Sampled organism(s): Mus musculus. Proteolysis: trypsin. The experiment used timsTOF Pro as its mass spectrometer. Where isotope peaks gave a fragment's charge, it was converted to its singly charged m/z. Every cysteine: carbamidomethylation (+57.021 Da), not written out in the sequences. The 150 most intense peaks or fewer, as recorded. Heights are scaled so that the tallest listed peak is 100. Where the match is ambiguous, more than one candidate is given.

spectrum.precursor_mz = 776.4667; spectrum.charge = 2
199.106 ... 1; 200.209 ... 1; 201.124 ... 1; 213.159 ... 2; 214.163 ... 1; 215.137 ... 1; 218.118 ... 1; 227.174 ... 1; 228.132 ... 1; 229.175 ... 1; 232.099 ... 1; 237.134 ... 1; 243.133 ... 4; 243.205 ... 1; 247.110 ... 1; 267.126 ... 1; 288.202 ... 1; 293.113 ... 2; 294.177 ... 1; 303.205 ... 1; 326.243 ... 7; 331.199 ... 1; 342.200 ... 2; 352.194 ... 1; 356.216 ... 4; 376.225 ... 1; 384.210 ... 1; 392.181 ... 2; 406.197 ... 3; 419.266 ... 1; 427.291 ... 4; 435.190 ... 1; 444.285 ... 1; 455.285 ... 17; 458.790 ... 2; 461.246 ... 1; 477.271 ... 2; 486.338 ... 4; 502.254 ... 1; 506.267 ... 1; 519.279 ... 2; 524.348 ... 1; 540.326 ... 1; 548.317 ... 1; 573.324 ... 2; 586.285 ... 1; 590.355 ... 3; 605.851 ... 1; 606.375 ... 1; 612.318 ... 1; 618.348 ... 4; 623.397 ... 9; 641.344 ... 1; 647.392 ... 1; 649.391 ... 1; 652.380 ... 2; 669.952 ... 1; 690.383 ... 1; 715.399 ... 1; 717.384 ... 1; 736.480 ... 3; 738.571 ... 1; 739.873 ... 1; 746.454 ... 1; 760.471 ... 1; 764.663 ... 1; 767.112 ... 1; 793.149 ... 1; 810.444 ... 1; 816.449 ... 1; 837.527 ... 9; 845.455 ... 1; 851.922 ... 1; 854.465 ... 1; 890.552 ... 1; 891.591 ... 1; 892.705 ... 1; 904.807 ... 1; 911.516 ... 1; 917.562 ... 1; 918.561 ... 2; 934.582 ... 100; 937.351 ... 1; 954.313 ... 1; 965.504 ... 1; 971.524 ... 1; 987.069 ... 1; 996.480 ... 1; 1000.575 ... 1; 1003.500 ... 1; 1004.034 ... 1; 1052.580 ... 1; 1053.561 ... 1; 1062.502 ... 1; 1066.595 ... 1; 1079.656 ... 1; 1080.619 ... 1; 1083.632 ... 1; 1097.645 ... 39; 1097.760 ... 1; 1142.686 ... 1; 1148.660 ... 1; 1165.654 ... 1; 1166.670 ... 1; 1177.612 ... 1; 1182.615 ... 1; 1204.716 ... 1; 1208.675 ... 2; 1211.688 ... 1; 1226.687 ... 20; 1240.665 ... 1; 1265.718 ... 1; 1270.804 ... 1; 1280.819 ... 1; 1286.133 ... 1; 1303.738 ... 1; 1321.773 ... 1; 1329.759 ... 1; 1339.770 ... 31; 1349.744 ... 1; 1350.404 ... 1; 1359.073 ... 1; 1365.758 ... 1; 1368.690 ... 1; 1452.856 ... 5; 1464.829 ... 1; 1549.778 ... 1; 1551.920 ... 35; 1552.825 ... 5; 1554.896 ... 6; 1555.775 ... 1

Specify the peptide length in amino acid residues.
It contains 13 residues.

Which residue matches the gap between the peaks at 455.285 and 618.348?
gap=163.063; residue=tyrosine (Y); residue mass=163.063

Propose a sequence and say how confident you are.
VIIEYPTLHVVLR, confident

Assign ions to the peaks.
199.106 int PT
213.159 b2
214.163 b2 13C
215.137 int TL
227.174 int II
237.134 int HV
243.133 int IE
288.202 y2
293.113 int EY
326.243 b3
352.194 int TLH
356.216 int IIE
406.197 int IEY
419.266 y7^2
427.291 a4
455.285 b4
458.790 y8-H2O^2
486.338 y4
519.279 int IIEY
540.326 y9-H2O^2
548.317 int PTLHV
590.355 a5
606.375 y5-NH3
618.348 b5
623.397 y5
715.399 b6
736.480 y6
816.449 b7
837.527 y7
911.516 b8-H2O
917.562 y8-NH3
918.561 y8-NH3 13C
934.582 y8
1066.595 b9
1080.619 y9-NH3
1097.645 y9
1165.654 b10
1208.675 y10-H2O
1226.687 y10
1339.770 y11
1452.856 y12
1551.920 precursor